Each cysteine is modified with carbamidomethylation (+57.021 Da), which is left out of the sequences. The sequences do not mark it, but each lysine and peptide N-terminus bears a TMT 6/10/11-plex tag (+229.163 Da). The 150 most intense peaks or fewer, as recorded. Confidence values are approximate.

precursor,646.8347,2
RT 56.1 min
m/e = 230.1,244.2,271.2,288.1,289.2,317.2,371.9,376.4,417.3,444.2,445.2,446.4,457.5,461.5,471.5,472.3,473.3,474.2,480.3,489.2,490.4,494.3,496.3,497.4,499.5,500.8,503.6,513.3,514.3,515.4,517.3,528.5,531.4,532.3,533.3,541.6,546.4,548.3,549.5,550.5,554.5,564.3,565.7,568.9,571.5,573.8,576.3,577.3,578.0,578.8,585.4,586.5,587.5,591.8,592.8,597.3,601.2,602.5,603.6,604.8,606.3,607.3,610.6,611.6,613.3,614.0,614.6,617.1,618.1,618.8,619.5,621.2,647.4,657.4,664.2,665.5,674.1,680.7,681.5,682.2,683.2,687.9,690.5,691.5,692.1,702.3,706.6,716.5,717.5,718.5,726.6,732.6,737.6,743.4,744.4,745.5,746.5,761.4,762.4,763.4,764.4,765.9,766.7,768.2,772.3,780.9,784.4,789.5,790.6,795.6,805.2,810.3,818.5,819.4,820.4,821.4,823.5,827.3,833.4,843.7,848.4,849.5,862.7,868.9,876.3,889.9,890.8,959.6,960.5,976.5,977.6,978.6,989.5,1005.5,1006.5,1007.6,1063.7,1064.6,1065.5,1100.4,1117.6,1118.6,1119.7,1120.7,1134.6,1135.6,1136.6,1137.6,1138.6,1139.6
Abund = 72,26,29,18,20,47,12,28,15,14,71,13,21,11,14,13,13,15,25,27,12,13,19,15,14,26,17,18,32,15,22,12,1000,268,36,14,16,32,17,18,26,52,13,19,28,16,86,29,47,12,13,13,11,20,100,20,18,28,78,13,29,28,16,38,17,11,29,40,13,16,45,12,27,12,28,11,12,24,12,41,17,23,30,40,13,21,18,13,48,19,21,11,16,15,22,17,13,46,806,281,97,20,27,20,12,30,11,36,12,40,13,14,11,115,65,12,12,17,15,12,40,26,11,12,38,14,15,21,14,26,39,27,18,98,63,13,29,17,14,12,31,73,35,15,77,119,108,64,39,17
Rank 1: SQMADGWLR
Estimated confidence: 99%
Mods: only the fixed ones; Chemical formula: C53[13C]4H90N15[15N]O16S; Precursor mass error: +0.2 ppm; Bond coverage: 7 of 8; Species: Pelagomonas calceolata; Residues the ladder does not order: A4-D5
Peak annotations:
ion	m/z
y(2)-NH3	271.2
b(1)	317.2
b(2)	445.2
b(2) iso1	446.4
y(4)-NH3	514.3
y(4)-NH3 iso1	515.4
y(4)	531.4
y(4) iso1	532.3
a(3)	548.3
b(3)	576.3
b(3) iso1	577.3
y(6)	717.5
y(6) iso1	718.5
b(5)-H2O	744.4
b(5)	762.4
b(5) iso1	763.4
b(6)	819.4
b(6) iso1	820.4
y(7)	848.4
y(7) iso1	849.5
y(8)	976.5
b(7)	1005.5
b(7) iso1	1006.5
b(8)	1118.6
b(8) iso1	1119.7

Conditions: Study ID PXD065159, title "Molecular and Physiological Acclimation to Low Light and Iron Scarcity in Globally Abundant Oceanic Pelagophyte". Species sampled: Pelagomonas calceolata. Recorded for this sample: strain: CCMP1756; material: cells; medium: Aquil synthetic seawater; mixed conditions: iron replete, deplete and resupply at high and low light, day and night, plus pooled reference; fraction: 10. Proteins were digested with trypsin. Run on LTQ Orbitrap Velos, fragmented with CID. Fragments were measured at unit resolution, so match them within 0.5 m/z.